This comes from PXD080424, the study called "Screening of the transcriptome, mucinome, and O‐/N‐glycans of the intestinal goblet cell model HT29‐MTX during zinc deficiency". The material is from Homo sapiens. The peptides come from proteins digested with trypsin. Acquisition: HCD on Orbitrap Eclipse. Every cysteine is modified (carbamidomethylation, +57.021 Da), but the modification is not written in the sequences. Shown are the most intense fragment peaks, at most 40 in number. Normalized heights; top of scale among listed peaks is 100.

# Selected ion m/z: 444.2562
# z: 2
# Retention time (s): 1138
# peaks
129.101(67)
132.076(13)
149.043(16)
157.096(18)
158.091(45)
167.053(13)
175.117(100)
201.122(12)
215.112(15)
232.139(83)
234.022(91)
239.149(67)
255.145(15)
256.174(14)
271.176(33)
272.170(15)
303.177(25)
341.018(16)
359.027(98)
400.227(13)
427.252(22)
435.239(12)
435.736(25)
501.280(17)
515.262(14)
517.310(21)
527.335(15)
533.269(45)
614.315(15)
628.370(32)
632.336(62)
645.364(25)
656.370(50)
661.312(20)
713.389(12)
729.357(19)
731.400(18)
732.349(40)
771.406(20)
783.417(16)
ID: VRVTAEGR 0.99
Chemical formula: C36H66N14O12; Precursor error: -0.7 ppm; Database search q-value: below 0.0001; Measured neutral mass: 886.498 Da
Annotation:
y1 175.117
y2 232.139
y5 533.269
y6 632.336
b2 256.174
b5 527.335
b6 656.370
b7 713.389
y1-NH3 158.091
y2-NH3 215.112
y5-H2O 515.262
y6-H2O 614.315
y7-NH3 771.406
b2-NH3 239.149
precursor-NH3^2 435.736
internal VT 201.122